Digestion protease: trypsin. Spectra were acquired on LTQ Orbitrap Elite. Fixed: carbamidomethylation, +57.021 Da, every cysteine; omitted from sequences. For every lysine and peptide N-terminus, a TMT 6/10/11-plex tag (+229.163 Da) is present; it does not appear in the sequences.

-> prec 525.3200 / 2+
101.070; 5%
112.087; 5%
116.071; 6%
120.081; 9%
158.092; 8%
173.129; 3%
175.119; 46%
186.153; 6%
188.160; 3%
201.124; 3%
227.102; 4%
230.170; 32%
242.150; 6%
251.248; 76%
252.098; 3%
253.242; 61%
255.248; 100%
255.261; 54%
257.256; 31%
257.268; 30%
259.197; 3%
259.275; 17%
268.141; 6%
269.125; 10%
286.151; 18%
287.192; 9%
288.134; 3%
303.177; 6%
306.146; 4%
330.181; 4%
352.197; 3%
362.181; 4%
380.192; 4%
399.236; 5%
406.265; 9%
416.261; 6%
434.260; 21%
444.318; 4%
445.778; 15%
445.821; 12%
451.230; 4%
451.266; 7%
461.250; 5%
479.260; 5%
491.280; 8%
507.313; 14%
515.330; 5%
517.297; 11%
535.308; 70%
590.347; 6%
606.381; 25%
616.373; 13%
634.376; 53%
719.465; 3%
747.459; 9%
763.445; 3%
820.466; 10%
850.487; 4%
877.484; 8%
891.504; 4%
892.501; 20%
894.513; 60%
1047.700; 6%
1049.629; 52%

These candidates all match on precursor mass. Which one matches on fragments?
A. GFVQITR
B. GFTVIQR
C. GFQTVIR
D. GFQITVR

Candidate B. Matched b and y fragment ions: 5 for A, 11 for B, 5 for C and 5 for D.

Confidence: confident
Peak identities: [(175.119, "y1 +R"), (303.177, "y2 +Q"), (416.261, "y3 +I"), (515.330, "y4 +V"), (616.373, "y5 +T"), (763.445, "y6 +F"), (287.192, "b1 +G"), (434.260, "b2 +F"), (535.308, "b3 +T"), (634.376, "b4 +V"), (747.459, "b5 +I"), (158.092, "y1-17"), (286.151, "y2-17"), (399.236, "y3-17"), (517.297, "b3-18"), (259.197, "a1"), (406.265, "a2"), (507.313, "a3"), (606.381, "a4"), (719.465, "a5"), (1049.629, "parent"), (101.070, "imm. Q"), (112.087, "imm. R-17"), (120.081, "imm. F"), (230.170, "cleaved tag")]